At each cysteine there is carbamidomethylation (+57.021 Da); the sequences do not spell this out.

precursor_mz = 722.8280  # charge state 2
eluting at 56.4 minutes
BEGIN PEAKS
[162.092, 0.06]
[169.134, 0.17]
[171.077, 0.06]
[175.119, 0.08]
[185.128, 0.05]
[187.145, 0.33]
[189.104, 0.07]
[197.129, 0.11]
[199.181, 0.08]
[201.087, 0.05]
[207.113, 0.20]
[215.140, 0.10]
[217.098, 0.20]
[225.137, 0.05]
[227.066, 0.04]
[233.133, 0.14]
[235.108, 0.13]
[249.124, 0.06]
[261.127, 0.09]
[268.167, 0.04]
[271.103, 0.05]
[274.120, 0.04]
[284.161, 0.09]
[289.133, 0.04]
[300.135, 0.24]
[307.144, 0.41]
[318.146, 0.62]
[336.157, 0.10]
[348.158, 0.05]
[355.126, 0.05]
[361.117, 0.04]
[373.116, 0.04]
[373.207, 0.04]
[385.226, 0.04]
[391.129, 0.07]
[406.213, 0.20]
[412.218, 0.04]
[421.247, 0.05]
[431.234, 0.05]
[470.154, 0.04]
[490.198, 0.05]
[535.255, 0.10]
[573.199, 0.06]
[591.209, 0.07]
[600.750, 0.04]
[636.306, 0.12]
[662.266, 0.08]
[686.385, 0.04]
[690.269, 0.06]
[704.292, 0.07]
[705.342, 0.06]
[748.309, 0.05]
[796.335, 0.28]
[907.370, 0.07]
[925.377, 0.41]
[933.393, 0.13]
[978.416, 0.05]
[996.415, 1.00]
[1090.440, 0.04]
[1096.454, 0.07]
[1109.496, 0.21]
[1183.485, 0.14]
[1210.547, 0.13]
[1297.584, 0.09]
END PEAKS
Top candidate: FSTIAECTEVCK - very strong, 99%
Modifications: only the fixed ones
Elemental formula: C60H97N15O22S2
Calculated monoisotopic mass: 1443.6374 Da
Share of listed intensity explained: 67%
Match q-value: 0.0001
Matched peaks: int IA 185.128, int TI-CO 187.145, int TI-H2O 197.129, int AE 201.087, a2 207.113, int TI 215.140, b2-H2O 217.098, b2 235.108, y2-H2O 289.133, y2 307.144, b3-H2O 318.146, b3 336.157, int AEC 361.117, int ECT-H2O 373.116, int STIA 373.207, int ECT 391.129, y3 406.213, b4-H2O 431.234, y8-NH3^2 490.198, y4 535.255, y5 636.306, y6 796.335, y7-H2O 907.370, y7 925.377, y8 996.415, y9 1109.496, y10 1210.547, y11 1297.584

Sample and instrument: Sample species: Bombyx mori. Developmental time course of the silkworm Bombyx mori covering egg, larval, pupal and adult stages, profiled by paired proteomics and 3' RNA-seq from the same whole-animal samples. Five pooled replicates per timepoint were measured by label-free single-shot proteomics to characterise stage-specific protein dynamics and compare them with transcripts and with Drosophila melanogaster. Experimental condition: material: whole animal; time: pupa, day 3 post-pupation; stage: pupa. The peptides come from proteins digested with trypsin. Fragmentation by HCD; spectra measured on Orbitrap Exploris 480.